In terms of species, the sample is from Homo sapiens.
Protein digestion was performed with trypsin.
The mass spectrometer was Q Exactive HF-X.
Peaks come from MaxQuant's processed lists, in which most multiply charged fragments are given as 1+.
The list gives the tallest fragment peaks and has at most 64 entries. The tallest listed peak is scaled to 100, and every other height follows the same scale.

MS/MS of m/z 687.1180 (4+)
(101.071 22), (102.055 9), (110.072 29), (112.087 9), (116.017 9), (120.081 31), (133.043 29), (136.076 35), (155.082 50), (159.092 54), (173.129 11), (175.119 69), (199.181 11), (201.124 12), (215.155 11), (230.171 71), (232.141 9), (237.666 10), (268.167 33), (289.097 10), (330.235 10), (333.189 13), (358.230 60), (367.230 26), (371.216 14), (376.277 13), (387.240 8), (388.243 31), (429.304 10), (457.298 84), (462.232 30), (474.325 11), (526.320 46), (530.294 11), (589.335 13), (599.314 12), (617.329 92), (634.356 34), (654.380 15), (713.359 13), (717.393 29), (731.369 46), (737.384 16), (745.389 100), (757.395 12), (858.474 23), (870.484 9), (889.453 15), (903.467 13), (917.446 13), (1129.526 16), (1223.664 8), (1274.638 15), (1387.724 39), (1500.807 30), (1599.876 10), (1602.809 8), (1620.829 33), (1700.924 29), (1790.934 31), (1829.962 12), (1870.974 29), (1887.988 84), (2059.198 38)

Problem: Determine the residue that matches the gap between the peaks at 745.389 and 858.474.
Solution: The gap amounts to 113.085; the matching residue is leucine or isoleucine (L/I) at residue mass 113.084.

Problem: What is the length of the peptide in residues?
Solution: A total of 22 residues.

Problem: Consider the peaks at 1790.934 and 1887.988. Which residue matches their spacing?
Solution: Here the gap is 97.054, a match for proline (P) with its residue mass of 97.053.

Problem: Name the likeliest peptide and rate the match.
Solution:
1. [TMT6plex]-QVC[Carbamidomethyl]QLPGLFSYAQHIASIDGRR [very strong, 99%]

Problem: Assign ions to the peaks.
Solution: imm. Q (101.071), imm. H (110.072), imm. R-17 (112.087), imm. F (120.081), imm. C(cam) (133.043), imm. Y (136.076), int(PG) (155.082), int(SI-28) (173.129), y1 (175.119), int(SI) (201.124), tag ion (230.171), int(LPG) (268.167), int(C[Carbamidomethyl]Q) (289.097), a1 (330.235), b1 (358.230), y3-17 (371.216), y3 (388.243), a2 (429.304), b2 (457.298), a3 (589.335), b3-18 (599.314), b3 (617.329), a4 (717.393), y13^2 (737.384), b4 (745.389), y7-17 (757.395), b5 (858.474), y8-17 (870.484), y11 (1223.664), y14-18 (1602.809), y14 (1620.829), y16 (1790.934), y17-17 (1870.974), y17 (1887.988)

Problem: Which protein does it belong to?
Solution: Mitochondrial carrier homolog 2 (MTCH2, Q9Y6C9), residues 47 to 68.

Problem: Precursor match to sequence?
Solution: Using the theoretical m/z of 687.1169, one obtains an error of +1.7 ppm.